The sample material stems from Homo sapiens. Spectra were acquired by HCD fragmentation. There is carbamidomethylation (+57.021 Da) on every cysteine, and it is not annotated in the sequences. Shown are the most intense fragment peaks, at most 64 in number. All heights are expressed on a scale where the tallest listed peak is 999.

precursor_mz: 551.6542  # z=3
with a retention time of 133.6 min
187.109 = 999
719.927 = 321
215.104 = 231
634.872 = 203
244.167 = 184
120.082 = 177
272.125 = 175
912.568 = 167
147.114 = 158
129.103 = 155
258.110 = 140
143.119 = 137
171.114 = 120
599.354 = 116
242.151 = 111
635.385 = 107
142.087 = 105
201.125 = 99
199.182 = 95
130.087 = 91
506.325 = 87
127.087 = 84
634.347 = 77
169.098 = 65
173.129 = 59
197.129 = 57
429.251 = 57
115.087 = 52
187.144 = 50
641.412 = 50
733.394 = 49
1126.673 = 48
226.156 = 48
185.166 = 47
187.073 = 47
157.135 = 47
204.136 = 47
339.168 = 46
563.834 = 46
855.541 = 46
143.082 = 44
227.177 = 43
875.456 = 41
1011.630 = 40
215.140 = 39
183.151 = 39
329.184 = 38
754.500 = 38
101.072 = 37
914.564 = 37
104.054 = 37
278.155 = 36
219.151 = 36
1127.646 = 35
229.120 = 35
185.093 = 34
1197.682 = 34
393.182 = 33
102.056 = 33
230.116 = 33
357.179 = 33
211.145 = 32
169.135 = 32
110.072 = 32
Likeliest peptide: DVGLAADVGTLQRLPK
Confidence: almost certain
Modified residues: none
Elemental formula: C72H125N21O23
Monoisotopic mass: 1651.9257 Da
Precursor error: +9.1 ppm
Share of listed intensity explained: 71%
Taxon: Homo sapiens
Ion assignments: 147.114 = y1, 244.167 = y2, 641.412 = y5, 754.500 = y6, 855.541 = y7, 912.568 = y8, 1011.630 = y9, 506.325 = y9 2+, 1126.673 = y10, 563.834 = y10 2+, 599.354 = y11 2+, 634.872 = y12 2+, 719.927 = y14 2+, 215.104 = b2, 272.125 = b3, 129.103 = y1-H2O, 130.087 = y1-NH3, 226.156 = y2-H2O, 187.109 = a2, 115.087 = int. AA-CO, 143.082 = int. AA, 143.119 = int. GL-CO, 171.114 = int. GL, 183.151 = int. LP-CO, 187.073 = int. AD, 187.144 = int. TL-CO, 197.129 = int. TL-H2O, 211.145 = int. LP, 215.140 = int. TL, 242.151 = int. LQ, 258.110 = int. AAD, 357.179 = int. AADV, 101.072 = Q immonium